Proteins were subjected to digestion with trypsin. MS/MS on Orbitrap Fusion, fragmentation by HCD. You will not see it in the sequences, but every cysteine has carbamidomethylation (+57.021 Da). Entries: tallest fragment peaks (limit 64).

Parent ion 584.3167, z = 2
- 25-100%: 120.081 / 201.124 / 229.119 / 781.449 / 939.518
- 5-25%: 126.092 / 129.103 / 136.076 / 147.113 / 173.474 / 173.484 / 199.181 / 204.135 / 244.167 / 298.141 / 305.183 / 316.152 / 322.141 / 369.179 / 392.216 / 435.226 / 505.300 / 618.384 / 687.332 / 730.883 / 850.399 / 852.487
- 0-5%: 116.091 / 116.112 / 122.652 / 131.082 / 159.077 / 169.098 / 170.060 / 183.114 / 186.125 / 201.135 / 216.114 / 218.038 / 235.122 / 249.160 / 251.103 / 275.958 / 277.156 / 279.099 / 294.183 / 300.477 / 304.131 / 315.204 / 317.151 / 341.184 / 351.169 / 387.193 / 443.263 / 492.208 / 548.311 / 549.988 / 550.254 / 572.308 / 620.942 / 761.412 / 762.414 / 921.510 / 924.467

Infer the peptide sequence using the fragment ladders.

The precursor sits at m/z 584.3167 with charge 2+, so the neutral mass is 1166.619 Da.

The y series is read from the C-terminus and starts from water plus a proton (19.018):
y1 147.113: +128.095 = K
y2 204.135: +57.022 = G
y3 305.183: +101.048 = T
y4 392.216: +87.033 = S
y5 505.300: +113.084 = L/I
y6 618.384: +113.084 = L/I
y7 781.449: +163.065 = Y
y8 852.487: +71.038 = A
y9 939.518: +87.031 = S
Subtracting the last y ion from MH+: 228.11 = a gap consistent with D + L/I, or E + V, or M + P

b ladder from the N-terminus, baseline proton = 1.007:
b2 229.119: +228.112 = a gap consistent with D + L/I, or E + V, or M + P
b3 316.152: +87.033 = S
b4 387.193: +71.041 = A
b5 550.254: +163.061 = Y

What the steps support is [gap 228.112]SAYLLSTGK; they leave the rest open. Read L as L or I.

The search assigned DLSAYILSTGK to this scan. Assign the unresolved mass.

Gap 228.112 -> DL (228.111)
Whole peptide: calculated 1166.618 Da, measured 1166.619.

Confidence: high, 99%
Peak assignments: 129.103 (y1-H2O); 131.082 (int(SA-CO)); 136.076 (imm(Y)); 147.113 (y1); 159.077 (int(SA)); 186.125 (y2-H2O); 201.124 (a2); 204.135 (y2); 229.119 (b2); 249.160 (int(YI-CO)); 277.156 (int(YI)); 298.141 (b3-H2O); 304.131 (int(SAY-H2O)); 305.183 (y3); 316.152 (b3); 322.141 (int(SAY)); 369.179 (b4-H2O); 387.193 (b4); 392.216 (y4); 435.226 (int(LSAY)); 505.300 (y5); 550.254 (b5); 618.384 (y6); 781.449 (y7); 852.487 (y8); 921.510 (y9-H2O); 939.518 (y9)